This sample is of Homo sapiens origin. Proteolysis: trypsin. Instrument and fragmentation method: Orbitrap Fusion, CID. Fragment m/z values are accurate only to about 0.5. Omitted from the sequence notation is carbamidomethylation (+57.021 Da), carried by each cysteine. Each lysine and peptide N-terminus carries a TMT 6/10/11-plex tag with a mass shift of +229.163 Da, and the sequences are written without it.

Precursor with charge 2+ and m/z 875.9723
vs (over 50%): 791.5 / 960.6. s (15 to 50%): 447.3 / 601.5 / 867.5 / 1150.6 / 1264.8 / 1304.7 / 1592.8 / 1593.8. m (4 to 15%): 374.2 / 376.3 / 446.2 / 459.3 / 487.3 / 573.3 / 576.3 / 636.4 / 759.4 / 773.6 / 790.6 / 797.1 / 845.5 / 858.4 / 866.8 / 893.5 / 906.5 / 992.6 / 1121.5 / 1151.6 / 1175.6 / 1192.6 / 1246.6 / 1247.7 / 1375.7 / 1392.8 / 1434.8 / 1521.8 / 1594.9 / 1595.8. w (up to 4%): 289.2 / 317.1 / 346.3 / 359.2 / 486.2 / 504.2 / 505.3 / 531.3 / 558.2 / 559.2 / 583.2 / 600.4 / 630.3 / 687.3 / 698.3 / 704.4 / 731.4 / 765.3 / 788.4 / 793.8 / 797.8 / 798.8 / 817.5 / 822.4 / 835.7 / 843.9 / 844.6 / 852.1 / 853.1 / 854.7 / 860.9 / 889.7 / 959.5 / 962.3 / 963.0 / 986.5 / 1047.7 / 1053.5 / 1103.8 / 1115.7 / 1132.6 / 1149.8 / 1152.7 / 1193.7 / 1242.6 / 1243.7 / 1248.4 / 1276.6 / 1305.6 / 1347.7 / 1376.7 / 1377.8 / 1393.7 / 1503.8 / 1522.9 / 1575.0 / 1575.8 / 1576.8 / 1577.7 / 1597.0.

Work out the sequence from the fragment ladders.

The neutral mass is 1749.930 Da for the 2+ precursor at m/z 875.9723.

y series, C-terminal residue first, counted from water plus a proton (19.018):
y1 376.3: +357.3 = K(+229.16)
y2 505.3: +129.0 = E
y3 636.4: +131.1 = M
y4 765.3: +128.9 = E
y5 893.5: +128.2 = Q
y6 992.6: +99.1 = V
y7 1121.5: +128.9 = E
y8 1192.6: +71.1 = A
y10 1392.8: +200.2 = a gap consistent with A + E, or L/I + S, or T + V
MH+ - last y ion: 358.1 = E with the terminal +229.16

Starting from a proton (1.007), the b series reads from the N-terminus:
b2 446.2: +445.2 = a gap consistent with D + T, or E + S, after taking off the terminal +229.16
b3 559.2: +113.0 = L/I
b4 630.3: +71.1 = A
b5 759.4: +129.1 = E
b6 858.4: +99.0 = V
b7 986.5: +128.1 = Q
b9 1246.6: +260.1 = a gap consistent with E + M, or F + L/I, or L/I + M(+15.99), or P + Y
Final b -> MH+ less water: 486.3 = a gap consistent with E + K(+229.16)

b 446.2 plus y 1392.8 differs from the neutral mass plus two protons by 87.1 = S

The assignment is ESIAEVQEMEK, and calculation gives its mass as 1749.922 Da. Telling L from I takes more than these masses.

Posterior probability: 99%
Labelled peaks: 447.3 is y5++, 1375.7 is b10+ or y10-NH3+, 487.3 is y2-H2O+, 376.3 is y1+, 866.8 is precursor-H2O++, 992.6 is y6+, 858.4 is b6+, 759.4 is b5+, 1192.6 is y8+, 1392.8 is y10+, 636.4 is y3+, 446.2 is b2+, 1246.6 is b9+, 1247.7 is b9+ M+1, 893.5 is y5+, 1121.5 is y7+, 1175.6 is y8-NH3+, 1393.7 is y10+ M+1, 630.3 is b4+, 559.2 is b3+, 505.3 is y2+, 986.5 is b7+, 531.3 is a3+, 765.3 is y4+, 1193.7 is y8+ M+1